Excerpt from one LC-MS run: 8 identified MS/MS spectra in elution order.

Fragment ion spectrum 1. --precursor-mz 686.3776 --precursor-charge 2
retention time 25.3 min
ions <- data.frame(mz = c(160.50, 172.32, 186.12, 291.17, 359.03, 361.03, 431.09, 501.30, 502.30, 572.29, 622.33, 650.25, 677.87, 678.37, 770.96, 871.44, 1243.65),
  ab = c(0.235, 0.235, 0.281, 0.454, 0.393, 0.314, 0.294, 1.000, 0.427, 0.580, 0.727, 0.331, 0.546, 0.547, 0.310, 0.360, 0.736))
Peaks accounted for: 291.17: y3 +SGK, 501.30: y5 +PL, 1243.65: y12, 622.33: y12++, 186.12: b2 +KG, 871.44: b8, 677.87: precursor-NH3++, 678.37: precursor-NH3++ isotope
Top candidate: KGEEELGKPLSGK
Match confidence: 90%
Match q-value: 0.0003
Precursor neutral mass: 1370.741 Da

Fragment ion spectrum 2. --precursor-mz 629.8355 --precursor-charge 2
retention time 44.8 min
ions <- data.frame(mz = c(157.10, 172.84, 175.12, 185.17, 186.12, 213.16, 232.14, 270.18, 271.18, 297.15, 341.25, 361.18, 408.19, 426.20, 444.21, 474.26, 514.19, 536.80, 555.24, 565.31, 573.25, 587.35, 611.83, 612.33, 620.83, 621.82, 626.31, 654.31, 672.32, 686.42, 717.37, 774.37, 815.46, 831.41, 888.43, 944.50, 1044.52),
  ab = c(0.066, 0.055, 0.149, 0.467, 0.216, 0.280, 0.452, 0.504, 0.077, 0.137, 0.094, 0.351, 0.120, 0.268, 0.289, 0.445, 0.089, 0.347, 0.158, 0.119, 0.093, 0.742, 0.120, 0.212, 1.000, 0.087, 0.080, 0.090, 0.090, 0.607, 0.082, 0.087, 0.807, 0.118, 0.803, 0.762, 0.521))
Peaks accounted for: 175.12: y1 +R, 232.14: y2 +G, 361.18: y3 +E, 474.26: y4 +I, 587.35: y5 +L, 686.42: y6 +V, 815.46: y7 +E, 944.50: y8 +E, 536.80: y9++ +K, 565.31: y10++ +G, 444.21: b4, 573.25: b5 +E, 672.32: b6 +V, 297.15: b3-H2O, 426.20: b4-H2O, 555.24: b5-H2O, 654.31: b6-H2O, 620.83: precursor-H2O++, 186.12: GK internal
Top candidate: EGKEEVLIEGR
Match confidence: 99%
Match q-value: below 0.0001
Precursor neutral mass: 1257.656 Da
Likely co-fragmented peptide: VIGVGGGGSNAVNR/2 at m/z 628.84, with 213.16: b2, 270.18: b3, 717.37: y7, 831.41: y9, 888.43: y10, 1044.52: y12

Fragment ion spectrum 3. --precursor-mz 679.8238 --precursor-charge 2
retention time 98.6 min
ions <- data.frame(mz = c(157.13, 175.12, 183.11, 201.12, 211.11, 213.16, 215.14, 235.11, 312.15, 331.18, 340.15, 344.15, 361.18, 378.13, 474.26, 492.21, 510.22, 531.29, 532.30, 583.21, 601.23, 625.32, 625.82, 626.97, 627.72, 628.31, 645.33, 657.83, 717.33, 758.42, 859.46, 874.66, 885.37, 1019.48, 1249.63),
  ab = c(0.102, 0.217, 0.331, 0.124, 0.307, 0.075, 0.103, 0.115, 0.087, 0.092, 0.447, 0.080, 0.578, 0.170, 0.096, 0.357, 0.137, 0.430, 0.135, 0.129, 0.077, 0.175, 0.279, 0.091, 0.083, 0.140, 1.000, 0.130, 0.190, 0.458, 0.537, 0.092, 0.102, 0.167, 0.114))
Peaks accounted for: 175.12: y1 +R, 361.18: y3 +GE, 474.26: y4 +I, 531.29: y5 +G, 645.33: y6 +N, 758.42: y7 +I, 859.46: y8 +T, 1019.48: y9 +C(+57.02), 211.11: b2 +(-17.03)-QV, 340.15: b3 +E, 601.23: b5 +C(+57.02)T, 885.37: b8 +ING, 344.15: y3-NH3, 628.31: y6-NH3, 583.21: b5-H2O, 183.11: a2, 312.15: a3, 215.14: TI internal
Top candidate: (-17.03)-QVEC(+57.02)TINGIGER
Match confidence: 99%
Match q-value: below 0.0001
Precursor neutral mass: 1357.633 Da

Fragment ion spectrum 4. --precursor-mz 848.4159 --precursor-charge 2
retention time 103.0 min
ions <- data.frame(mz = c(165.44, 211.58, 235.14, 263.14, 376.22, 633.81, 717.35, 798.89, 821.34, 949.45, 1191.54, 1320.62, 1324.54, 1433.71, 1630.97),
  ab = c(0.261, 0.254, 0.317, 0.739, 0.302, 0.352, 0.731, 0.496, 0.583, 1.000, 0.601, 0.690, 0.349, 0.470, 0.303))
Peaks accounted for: 821.34: y6, 949.45: y7 +K, 1320.62: y10 +EEI, 1433.71: y11 +L, 717.35: y11++, 798.89: y12++ +Y, 263.14: b2 +VY, 376.22: b3 +L, 235.14: a2
Top candidate: VYLEEIKELC(+57.02)RED
Match confidence: 90%
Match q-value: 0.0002
Precursor neutral mass: 1694.817 Da

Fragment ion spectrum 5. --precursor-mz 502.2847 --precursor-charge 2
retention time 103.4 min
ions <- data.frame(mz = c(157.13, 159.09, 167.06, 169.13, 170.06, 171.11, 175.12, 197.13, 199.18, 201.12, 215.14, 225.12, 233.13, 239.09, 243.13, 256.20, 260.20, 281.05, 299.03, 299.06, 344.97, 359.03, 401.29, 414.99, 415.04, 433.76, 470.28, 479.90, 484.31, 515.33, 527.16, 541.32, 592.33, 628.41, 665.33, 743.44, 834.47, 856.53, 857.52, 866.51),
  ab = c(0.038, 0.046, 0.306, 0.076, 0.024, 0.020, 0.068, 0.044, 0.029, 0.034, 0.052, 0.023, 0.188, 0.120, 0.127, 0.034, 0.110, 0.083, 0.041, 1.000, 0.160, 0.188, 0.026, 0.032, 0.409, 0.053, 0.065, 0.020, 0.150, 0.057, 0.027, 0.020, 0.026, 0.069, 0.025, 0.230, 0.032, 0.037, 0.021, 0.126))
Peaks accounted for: 175.12: y1 +R, 401.29: y3 +LI, 515.33: y4 +N, 628.41: y5 +I, 743.44: y6 +D, 856.53: y7 +I, 197.13: b2-CH4SO, 233.13: a2, 470.28: precursor-CH4SO++
Top candidate: M(+15.99)IDINLIR
Match confidence: 99%
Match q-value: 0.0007
Precursor neutral mass: 1002.555 Da

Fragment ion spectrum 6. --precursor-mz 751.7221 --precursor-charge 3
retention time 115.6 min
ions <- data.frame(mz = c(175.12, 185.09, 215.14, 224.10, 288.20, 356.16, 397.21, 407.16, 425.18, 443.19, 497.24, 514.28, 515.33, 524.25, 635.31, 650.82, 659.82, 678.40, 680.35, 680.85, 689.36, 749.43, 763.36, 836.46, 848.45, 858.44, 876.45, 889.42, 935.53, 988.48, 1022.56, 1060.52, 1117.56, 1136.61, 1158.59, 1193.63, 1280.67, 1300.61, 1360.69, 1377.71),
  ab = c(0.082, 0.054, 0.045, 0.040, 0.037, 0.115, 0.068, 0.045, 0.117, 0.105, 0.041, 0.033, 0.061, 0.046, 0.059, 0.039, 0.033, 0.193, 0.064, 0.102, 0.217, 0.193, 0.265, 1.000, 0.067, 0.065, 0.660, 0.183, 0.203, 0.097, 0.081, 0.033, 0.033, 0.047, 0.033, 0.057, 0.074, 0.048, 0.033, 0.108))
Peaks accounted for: 175.12: y1 +R, 288.20: y2 +I, 515.33: y4 +NL, 678.40: y5 +Y, 749.43: y6 +A, 836.46: y7 +S, 935.53: y8 +V, 1022.56: y9 +S, 1136.61: y10 +N, 1193.63: y11 +G, 1280.67: y12 +S, 1377.71: y13 +P, 689.36: y13++, 635.31: b5, 763.36: b7 +GA, 876.45: b8 +I, 1060.52: b10 +PS, 1117.56: b11 +G, 659.82: b13++ +NS, 1360.69: y13-NH3, 680.35: y13-H2O++, 680.85: y13-NH3++, 858.44: b8-H2O, 1300.61: b13-H2O, 650.82: b13-H2O++, 848.45: a8, 185.09: PS internal, 356.16: PSGN internal, 407.16: YDGA internal, 443.19: PSGNS internal
Top candidate: KEVYDGAIPSGNSVSAYNLIR
Match confidence: 99%
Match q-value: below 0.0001
Precursor neutral mass: 2252.144 Da

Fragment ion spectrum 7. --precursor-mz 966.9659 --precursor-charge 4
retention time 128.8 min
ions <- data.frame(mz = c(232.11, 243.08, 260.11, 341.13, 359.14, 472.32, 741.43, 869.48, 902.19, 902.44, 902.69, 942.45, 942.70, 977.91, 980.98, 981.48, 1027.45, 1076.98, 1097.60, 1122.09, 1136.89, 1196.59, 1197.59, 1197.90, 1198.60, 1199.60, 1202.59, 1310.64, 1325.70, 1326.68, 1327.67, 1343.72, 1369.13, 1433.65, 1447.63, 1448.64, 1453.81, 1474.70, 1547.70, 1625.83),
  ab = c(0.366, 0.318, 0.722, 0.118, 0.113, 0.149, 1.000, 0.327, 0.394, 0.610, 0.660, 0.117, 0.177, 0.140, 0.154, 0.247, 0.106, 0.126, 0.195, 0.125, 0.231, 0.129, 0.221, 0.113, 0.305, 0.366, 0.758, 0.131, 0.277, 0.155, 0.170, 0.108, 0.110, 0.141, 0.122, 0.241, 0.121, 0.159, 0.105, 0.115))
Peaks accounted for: 472.32: y4, 741.43: y7 +PGD, 869.48: y8 +Q, 1097.60: y10 +EV, 1325.70: y12 +DL, 1453.81: y13 +K, 1122.09: y19++, 1343.72: y23++, 1202.59: y31+++, 902.19: y31++++, 260.11: b2 +VC(+57.02), 232.11: a2, 341.13: C(+57.02)PT-H2O internal, 359.14: C(+57.02)PT internal, 902.44: y31++++ isotope, 902.69: y31++++ 2nd isotope
Top candidate: VC(+57.02)PTC(+57.02)SESEETTIQHQYYVVKDLEVQPGDILAR
Match confidence: 90%
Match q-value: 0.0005
Precursor neutral mass: 3863.834 Da

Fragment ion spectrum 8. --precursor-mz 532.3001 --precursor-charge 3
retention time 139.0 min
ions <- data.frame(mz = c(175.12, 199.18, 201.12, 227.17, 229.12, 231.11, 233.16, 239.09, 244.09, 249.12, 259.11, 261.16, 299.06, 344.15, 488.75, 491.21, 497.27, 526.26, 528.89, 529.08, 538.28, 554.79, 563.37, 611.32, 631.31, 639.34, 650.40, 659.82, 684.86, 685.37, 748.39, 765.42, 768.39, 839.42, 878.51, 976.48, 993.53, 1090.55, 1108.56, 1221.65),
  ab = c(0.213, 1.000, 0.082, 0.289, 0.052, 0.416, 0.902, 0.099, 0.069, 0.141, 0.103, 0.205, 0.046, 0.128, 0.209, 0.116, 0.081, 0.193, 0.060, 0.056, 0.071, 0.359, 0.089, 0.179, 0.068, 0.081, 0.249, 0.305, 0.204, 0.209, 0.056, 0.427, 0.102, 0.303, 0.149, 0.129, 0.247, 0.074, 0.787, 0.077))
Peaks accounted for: 175.12: y1 +R, 563.37: y4 +FLK, 650.40: y5 +S, 765.42: y6 +D, 878.51: y7 +I, 993.53: y8 +D, 497.27: y8++, 1108.56: y9 +D, 554.79: y9++, 1221.65: y10 +I, 611.32: y10++, 684.86: y11++ +F, 227.17: b2 +LI, 748.39: y6-NH3, 1090.55: y9-H2O, 199.18: a2, 201.12: ID-CO internal, 229.12: ID internal, 233.16: IF-CO internal, 261.16: IF internal, 344.15: IDD internal, 491.21: FIDD internal
Top candidate: LIFIDDIDSFLKR
Match confidence: 99%
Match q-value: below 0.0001
Precursor neutral mass: 1593.878 Da
Likely co-fragmented peptide: EFGGEVHAEISYTR/3 at m/z 532.26, with 526.26: y4, 639.34: y5, 768.39: y6, 839.42: y7, 976.48: y8

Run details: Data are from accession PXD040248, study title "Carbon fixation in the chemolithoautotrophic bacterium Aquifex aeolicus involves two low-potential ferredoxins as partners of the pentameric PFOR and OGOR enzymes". This one is from Aquifex aeolicus. Shotgun proteomic profiling of the chemolithoautotrophic hyperthermophile Aquifex aeolicus grown on hydrogen, thiosulfate and CO2, to check which carbon fixation enzymes (reverse TCA cycle, putative Wood-Ljungdahl-like pathway) are produced. These two runs are duplicate total-protein extracts prepared with the S-Trap method; there is no experimental contrast. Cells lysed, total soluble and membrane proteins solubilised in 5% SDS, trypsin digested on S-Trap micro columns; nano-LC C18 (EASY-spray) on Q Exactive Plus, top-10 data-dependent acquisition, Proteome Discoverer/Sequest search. Cleaved with trypsin. Acquired with HCD fragmentation.